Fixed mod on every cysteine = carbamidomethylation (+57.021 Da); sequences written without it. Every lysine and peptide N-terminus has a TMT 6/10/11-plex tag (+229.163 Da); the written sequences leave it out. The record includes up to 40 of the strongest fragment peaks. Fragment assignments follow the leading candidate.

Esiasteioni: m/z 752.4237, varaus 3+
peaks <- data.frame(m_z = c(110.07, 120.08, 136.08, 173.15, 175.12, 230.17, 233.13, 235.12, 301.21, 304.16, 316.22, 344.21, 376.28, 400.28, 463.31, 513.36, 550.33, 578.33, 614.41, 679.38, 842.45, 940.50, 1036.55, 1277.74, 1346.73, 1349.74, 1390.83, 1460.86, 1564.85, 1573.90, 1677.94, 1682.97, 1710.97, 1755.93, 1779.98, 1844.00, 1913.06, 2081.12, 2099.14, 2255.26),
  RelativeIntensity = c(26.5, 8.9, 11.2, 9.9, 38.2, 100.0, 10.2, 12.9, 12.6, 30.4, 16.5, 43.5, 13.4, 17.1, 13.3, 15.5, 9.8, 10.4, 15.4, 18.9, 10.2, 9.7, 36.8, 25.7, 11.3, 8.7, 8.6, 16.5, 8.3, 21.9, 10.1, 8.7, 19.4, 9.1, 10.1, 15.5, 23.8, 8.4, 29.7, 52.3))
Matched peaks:
m/z 110.07: imm H
m/z 120.08: imm F
m/z 175.12: y1
m/z 230.17: cleaved tag
m/z 304.16: y2
m/z 316.22: a1
m/z 344.21: b1
m/z 550.33: a3
m/z 578.33: b3
m/z 1277.74: b7
m/z 1390.83: b8
m/z 1564.85: y11
m/z 1677.94: y12
m/z 2255.26: parent
Potential peptides:
- NPHLNKDLAFTLEER - 99%
Modified residues: only the fixed ones
Monoisotopic mass: 2254.2476 Da
Share of listed intensity explained: 50%
Bonds covered: 7 of 14
Protein: NADP-dependent malic enzyme (ME1, P48163)
Protein's organism: Homo sapiens
Precursor neutral mass: 2254.249 Da

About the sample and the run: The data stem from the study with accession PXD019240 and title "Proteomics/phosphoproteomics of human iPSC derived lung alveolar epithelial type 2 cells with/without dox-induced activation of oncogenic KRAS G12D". The sample comes from Homo sapiens. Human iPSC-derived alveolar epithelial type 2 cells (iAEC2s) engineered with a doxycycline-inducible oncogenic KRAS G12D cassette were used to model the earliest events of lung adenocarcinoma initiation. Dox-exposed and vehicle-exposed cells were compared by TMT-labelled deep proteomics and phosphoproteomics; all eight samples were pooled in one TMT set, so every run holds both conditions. Sample conditions: strain: iPSC line with NKX2-1 GFP and SFTPC tdTomato reporters; material: iPSC-derived alveolar epithelial type 2 cells; genotype: doxycycline-inducible KRAS G12D in AAVS1; extract: whole proteome; tmt mix: doxycycline vs vehicle. Protease: trypsin. Analysis was carried out on Q Exactive HF-X. Fragment peaks have been charge-reduced to 1+ wherever their charge could be determined.